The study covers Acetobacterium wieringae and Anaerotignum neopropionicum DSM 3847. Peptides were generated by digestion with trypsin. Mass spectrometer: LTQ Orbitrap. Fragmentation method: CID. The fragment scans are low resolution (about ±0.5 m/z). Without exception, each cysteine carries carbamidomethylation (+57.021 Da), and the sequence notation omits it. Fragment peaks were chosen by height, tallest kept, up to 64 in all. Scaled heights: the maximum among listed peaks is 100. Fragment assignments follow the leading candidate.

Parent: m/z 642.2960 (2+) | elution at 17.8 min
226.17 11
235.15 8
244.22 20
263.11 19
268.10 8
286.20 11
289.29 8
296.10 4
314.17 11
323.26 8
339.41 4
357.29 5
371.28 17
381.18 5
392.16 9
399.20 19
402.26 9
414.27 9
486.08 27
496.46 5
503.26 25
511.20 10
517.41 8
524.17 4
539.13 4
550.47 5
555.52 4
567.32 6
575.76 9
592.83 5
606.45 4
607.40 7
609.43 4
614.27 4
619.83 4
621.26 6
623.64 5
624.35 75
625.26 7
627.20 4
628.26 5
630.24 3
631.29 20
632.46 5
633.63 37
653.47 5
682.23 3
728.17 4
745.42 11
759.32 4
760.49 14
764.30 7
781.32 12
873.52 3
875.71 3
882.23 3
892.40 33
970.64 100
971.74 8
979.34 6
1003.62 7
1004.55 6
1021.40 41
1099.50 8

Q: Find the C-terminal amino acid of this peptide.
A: D, aspartate.

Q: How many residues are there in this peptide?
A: Residues: 11.

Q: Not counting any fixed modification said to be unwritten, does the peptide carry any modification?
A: No, none.

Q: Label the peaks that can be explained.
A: 503.26: y5, 631.29: y6, 745.42: y7, 892.40: y8, 1021.40: y9, 592.83: y10^2, 263.11: b2, 392.16: b3, 539.13: b4, 781.32: b6, 979.34: b8, 575.76: b10^2, 486.08: y5-NH3, 614.27: y6-NH3, 764.30: b6-NH3, 235.15: a2, 511.20: a4 or y9^2, 633.63: precursor-H2O^2, 632.46: y6+i

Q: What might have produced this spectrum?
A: VYEFNKPTGND (99%)

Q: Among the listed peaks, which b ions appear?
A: b2, b3, b4, b6, b8 and b10.

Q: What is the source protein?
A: Acetyl-CoA decarbonylase/synthase complex subunit gamma (FXB42_03305, A0A5D0WUF0, Acetobacterium wieringae), residues 325 to 335 (other genes whose proteins hold it: 1).

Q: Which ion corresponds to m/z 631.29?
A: The peak at m/z 631.29 is assigned to y6, which represents the last 6 residues (KPTGND), charge 1+.